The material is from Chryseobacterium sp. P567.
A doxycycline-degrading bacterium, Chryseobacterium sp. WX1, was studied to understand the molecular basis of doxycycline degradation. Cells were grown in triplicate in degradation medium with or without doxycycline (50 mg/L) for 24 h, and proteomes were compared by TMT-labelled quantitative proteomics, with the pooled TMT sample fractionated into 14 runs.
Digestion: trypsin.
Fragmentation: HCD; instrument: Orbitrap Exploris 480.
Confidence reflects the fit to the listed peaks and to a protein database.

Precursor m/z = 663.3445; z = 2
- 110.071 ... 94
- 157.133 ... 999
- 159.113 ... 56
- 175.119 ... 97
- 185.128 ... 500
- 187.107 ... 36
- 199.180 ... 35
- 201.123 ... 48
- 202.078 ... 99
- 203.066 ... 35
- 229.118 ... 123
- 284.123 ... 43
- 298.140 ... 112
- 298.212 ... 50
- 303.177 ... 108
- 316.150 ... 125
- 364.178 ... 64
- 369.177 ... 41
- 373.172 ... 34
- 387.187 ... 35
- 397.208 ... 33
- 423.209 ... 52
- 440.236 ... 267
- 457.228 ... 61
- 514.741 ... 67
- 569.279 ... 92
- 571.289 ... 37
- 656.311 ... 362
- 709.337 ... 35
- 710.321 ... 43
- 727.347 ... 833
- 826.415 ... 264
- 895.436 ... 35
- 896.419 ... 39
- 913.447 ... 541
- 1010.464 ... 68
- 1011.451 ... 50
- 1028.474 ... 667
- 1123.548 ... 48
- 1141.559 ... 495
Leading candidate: AILDSVASEHGAR
Probability: 99%
Modified residues: none
Elemental formula: C55H92N18O20
Theoretical neutral mass: 1324.6735 Da
Intensity explained: 96%
Bonds covered: 10 of 12
Residues the ladder does not order: A1-I2, G11-A12
Marked peaks: H immonium 110.07; a2 157.13; SV-CO internal 159.11; y1 175.12; b2 185.13; SV internal 187.11; LD-CO internal 201.12; DS internal 203.07; LD internal 229.12; LDS-H2O internal 298.14; b3 298.21; y3 303.18; LDS internal 316.15; y7++ 364.18; DSVA internal 373.17; VASE internal 387.19; y4-NH3 423.21; y4 440.24; y9++ 457.23; y10++ 514.74; y5 569.28; y11++ 571.29; y6 656.31; y7-H2O 709.34; y7-NH3 710.32; y7 727.35; y8 826.42; y9-H2O 895.44; y9-NH3 896.42; y9 913.45; y10-H2O 1010.46; y10-NH3 1011.45; y10 1028.47; y11-H2O 1123.55; y11 1141.56